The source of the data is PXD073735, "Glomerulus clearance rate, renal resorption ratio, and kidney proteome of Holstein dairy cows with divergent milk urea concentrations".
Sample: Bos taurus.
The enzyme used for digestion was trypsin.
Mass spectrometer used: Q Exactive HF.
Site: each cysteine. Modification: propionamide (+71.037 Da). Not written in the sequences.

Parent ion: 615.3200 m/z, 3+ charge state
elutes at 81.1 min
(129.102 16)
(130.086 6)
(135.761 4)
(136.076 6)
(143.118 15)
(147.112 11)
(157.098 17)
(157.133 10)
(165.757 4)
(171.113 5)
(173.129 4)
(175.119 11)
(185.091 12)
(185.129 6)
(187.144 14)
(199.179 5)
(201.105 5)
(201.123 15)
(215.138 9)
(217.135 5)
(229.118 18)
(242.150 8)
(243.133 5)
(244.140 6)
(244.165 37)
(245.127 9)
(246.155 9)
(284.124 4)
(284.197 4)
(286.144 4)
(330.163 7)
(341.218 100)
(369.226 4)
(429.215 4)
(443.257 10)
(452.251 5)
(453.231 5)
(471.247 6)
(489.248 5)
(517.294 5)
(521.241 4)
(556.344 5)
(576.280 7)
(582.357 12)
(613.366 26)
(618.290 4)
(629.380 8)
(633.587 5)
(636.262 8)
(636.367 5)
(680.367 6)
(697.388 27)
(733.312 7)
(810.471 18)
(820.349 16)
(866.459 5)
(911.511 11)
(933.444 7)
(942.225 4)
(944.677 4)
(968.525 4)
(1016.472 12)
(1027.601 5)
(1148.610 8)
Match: SPPFFEDLTLDLQPPK
Posterior probability: 0.99
Chemical formula: C87H130N18O26; Mass error: -1.2 ppm; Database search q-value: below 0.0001; From protein: Cytoplasmic aconitate hydratase (ACO1, Q0VCU1); Organism: Bos taurus; Measured neutral mass: 1842.938 Da
Ions assigned:
(129.102 16) y(1)-H2O
(130.086 6) y(1)-NH3
(135.761 4) ?
(136.076 6) ?
(143.118 15) ?
(147.112 11) y(1)
(157.098 17) a(2)
(157.133 10) ?
(165.757 4) ?
(171.113 5) y(3)²⁺
(173.129 4) ?
(175.119 11) ?
(185.091 12) b(2)
(185.129 6) ?
(187.144 14) LT-CO internal
(199.179 5) ?
(201.105 5) ?
(201.123 15) DL-CO internal
(215.138 9) LT internal
(217.135 5) PF-CO internal
(229.118 18) DL internal
(242.150 8) LQ internal
(243.133 5) ?
(244.140 6) ?
(244.165 37) y(2)
(245.127 9) PF internal
(246.155 9) ?
(284.124 4) ?
(284.197 4) ?
(286.144 4) ?
(330.163 7) DLT internal
(341.218 100) y(3)
(369.226 4) ?
(429.215 4) b(4)
(443.257 10) ?
(452.251 5) y(4)-NH3
(453.231 5) ?
(471.247 6) ?
(489.248 5) PPFF internal
(517.294 5) ?
(521.241 4) PFFE internal
(556.344 5) ?
(576.280 7) b(5)
(582.357 12) y(5)
(613.366 26) ?
(618.290 4) PPFFE internal
(629.380 8) ?
(633.587 5) ?
(636.262 8) PFFED internal
(636.367 5) ?
(680.367 6) y(6)-NH3
(697.388 27) y(6)
(733.312 7) ?
(810.471 18) y(7)
(820.349 16) b(7)
(866.459 5) ?
(911.511 11) y(8)
(933.444 7) ?
(942.225 4) ?
(944.677 4) ?
(968.525 4) ?
(1016.472 12) b(9)-H2O
(1027.601 5) ?
(1148.610 8) ?